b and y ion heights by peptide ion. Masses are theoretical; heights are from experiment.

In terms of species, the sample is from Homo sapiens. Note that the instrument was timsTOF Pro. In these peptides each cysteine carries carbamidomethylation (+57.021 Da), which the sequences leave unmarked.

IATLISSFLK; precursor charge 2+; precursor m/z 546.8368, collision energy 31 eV
```
260.197   100 = y2
286.176   54 = b3
407.265   5 = y3
494.297   19 = y4
512.344   42 = b5
581.329   33 = y5
694.413   66 = y6
807.497   30 = y7
908.545   43 = y8
979.582   28 = y9
```

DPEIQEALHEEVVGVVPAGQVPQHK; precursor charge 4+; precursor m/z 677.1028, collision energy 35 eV
```
342.130   66 = b3
412.230   14 = y3
432.738   100 = y8^2
455.214   58 = b4
481.264   88 = y9^2
509.283   85 = y4
517.251   75 = b9^2
530.799   97 = y10^2
583.272   78 = b5
608.352   45 = y5
646.294   71 = b11^2
695.828   91 = b12^2
712.315   46 = b6
745.362   81 = b13^2
773.873   56 = b14^2
793.432   22 = y7
823.407   50 = b15^2
864.469   32 = y8
961.521   64 = y9
1291.580   30 = b11
1390.649   69 = b12
1546.738   40 = b14
```

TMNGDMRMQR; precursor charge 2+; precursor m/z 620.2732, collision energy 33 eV
```
519.187   100 = b5
590.319   22 = y4
650.227   20 = b6
721.360   37 = y5
893.408   30 = y7
```